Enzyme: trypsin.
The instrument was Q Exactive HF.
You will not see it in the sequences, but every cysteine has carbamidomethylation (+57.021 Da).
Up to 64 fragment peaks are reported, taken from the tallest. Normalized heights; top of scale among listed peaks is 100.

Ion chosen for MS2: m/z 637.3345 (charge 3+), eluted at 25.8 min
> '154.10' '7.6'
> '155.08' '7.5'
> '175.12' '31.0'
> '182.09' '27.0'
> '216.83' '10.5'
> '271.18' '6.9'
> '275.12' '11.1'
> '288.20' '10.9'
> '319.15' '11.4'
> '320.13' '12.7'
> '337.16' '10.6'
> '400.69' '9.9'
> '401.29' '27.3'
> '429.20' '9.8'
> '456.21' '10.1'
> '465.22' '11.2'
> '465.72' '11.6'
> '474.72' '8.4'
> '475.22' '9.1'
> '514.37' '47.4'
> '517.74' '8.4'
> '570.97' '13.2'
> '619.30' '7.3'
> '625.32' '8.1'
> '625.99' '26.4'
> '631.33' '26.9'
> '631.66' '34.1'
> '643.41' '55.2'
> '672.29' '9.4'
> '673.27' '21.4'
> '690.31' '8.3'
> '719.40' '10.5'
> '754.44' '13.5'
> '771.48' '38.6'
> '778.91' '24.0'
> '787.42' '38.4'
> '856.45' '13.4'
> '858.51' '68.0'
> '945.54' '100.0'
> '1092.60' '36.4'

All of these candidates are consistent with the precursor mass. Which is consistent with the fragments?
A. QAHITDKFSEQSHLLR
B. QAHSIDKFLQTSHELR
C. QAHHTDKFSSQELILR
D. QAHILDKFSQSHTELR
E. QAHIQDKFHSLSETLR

It is C, QAHHTDKFSSQELILR.

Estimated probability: 0.99
Annotated peaks: 175.12 is y1, 288.20 is y2, 401.29 is y3, 514.37 is y4, 643.41 is y5, 771.48 is y6, 858.51 is y7, 945.54 is y8, 1092.60 is y9, 787.42 is y13(2+), 570.97 is y14(3+), 337.16 is b3, 271.18 is y2-NH3, 754.44 is y6-NH3, 778.91 is y13-NH3(2+), 182.09 is b2-H2O, 319.15 is b3-H2O, 320.13 is b3-NH3, 456.21 is b4-H2O, 672.29 is b6-H2O, 673.27 is b6-NH3, 400.69 is b7-H2O(2+), 474.72 is b8-NH3(2+), 517.74 is b9-H2O(2+), 631.33 is precursor-H2O(3+), 631.66 is precursor-NH3(3+), 275.12 is internal-HH, 475.22 is b8-NH3(2+) iso1